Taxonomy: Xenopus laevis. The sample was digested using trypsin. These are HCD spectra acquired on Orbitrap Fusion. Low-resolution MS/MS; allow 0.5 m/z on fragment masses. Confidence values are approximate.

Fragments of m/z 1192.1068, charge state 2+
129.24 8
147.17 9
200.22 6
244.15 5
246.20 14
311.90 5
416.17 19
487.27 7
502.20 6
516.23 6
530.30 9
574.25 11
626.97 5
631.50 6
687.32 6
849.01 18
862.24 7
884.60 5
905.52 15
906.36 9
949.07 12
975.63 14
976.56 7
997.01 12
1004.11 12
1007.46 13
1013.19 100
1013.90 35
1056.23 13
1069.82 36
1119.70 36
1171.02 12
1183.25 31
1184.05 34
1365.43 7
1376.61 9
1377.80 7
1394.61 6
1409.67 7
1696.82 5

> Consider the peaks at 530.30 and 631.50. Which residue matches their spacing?
That is a gap of 101.20, so it matches threonine (T) (residue mass 101.05).

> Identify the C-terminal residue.
The residue is lysine (K).

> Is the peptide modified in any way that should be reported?
None.

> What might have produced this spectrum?
#1 SGTFHTFNDRVFASEISAGIVK - 99%

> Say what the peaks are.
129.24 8 y1-H2O
147.17 9 y1
200.22 6 n/a
244.15 5 n/a
246.20 14 y2 or b3
311.90 5 n/a
416.17 19 y4
487.27 7 y5
502.20 6 a5
516.23 6 n/a
530.30 9 b5
574.25 11 y6
626.97 5 n/a
631.50 6 b6
687.32 6 y7
849.01 18 b15²⁺
862.24 7 n/a
884.60 5 n/a
905.52 15 b16²⁺
906.36 9 n/a
949.07 12 b17²⁺
975.63 14 b18-H2O²⁺
976.56 7 n/a
997.01 12 n/a
1004.11 12 b19-H2O²⁺
1007.46 13 b9
1013.19 100 b19²⁺
1013.90 35 n/a
1056.23 13 n/a
1069.82 36 y19²⁺ or b20²⁺
1119.70 36 n/a
1171.02 12 n/a
1183.25 31 prec-H2O²⁺
1184.05 34 prec-NH3²⁺
1365.43 7 n/a
1376.61 9 y13
1377.80 7 y13 13C
1394.61 6 n/a
1409.67 7 b12
1696.82 5 b15

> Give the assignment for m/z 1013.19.
Assignment for m/z 1013.19: b19²⁺, i.e. the first 19 residues (SGTFHTFNDRVFASEISAG), charge 2+.

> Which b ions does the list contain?
b5, b6, b9, b12, b15, b16, b17 and b19.

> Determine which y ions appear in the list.
y1, y4, y5, y6, y7 and y13.

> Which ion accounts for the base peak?
m/z 1013.19 represents b19²⁺, namely the first 19 residues (SGTFHTFNDRVFASEISAG), charge 2+.